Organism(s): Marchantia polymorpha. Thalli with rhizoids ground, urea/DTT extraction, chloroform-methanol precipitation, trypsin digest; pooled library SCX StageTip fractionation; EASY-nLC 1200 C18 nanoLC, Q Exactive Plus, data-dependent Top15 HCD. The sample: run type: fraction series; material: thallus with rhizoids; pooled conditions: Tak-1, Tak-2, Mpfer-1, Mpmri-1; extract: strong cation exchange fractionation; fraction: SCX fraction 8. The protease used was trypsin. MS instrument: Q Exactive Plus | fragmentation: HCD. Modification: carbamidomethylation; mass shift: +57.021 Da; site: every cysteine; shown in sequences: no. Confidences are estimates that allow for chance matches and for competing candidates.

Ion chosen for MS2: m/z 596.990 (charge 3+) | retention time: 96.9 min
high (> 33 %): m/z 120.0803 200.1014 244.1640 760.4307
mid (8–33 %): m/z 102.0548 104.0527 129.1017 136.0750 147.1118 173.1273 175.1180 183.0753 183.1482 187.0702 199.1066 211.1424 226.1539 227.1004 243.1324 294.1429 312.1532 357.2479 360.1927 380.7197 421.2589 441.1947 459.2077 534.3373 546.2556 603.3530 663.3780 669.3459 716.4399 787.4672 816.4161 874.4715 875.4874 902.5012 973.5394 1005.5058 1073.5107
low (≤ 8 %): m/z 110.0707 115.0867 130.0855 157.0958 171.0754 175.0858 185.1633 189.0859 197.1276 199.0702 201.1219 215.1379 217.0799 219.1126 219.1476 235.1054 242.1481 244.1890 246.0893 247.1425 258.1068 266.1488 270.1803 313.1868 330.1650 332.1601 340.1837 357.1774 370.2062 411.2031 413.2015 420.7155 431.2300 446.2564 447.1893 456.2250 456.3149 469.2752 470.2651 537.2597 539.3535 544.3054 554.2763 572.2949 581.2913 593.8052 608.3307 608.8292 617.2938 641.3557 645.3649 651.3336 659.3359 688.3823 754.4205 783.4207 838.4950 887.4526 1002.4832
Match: AQLGVEAFADALM(ox)VIPK
Certainty: confident
Mods: oxidation on M13
Calculated mass: 1787.9492 Da
Matched intensity: 55%
Bonds covered: 14 of 16
Organism: Marchantia polymorpha
Measured neutral mass: 1787.948 Da
Assigned peaks: 102.0548 [imm E] | 104.0527 [imm M] | 120.0803 [imm F] | 129.1017 [y1-H2O] | 130.0855 [y1-NH3] | 147.1118 [y1] | 157.0958 [internal GV] | 183.0753 [b2-NH3] | 183.1482 [internal IP-CO] | 187.0702 [internal AD] | 200.1014 [b2] | 211.1424 [internal IP] | 219.1126 [internal AF] | 226.1539 [y2-H2O] | 242.1481 [internal QL] | 244.1640 [y2] | 258.1068 [internal ADA] | 270.1803 [internal LGV] | 313.1868 [b3] | 332.1601 [internal ALM(ox)] | 357.1774 [internal GVEA] | 357.2479 [y3] | 360.1927 [internal LM(ox)V] | 370.2062 [b4] | 431.2300 [internal ALM(ox)V] | 447.1893 [internal DALM(ox)] | 456.3149 [y4] | 469.2752 [b5] | 539.3535 [y5-CH4SO] | 581.2913 [b6-NH3] | 603.3530 [y5] | 641.3557 [a7] | 651.3336 [b7-H2O] | 669.3459 [b7] | 716.4399 [y6] | 787.4672 [y7] | 816.4161 [b8] | 838.4950 [y8-CH4SO] | 887.4526 [b9] | 902.5012 [y8] | 973.5394 [y9] | 1002.4832 [b10] | 1073.5107 [b11]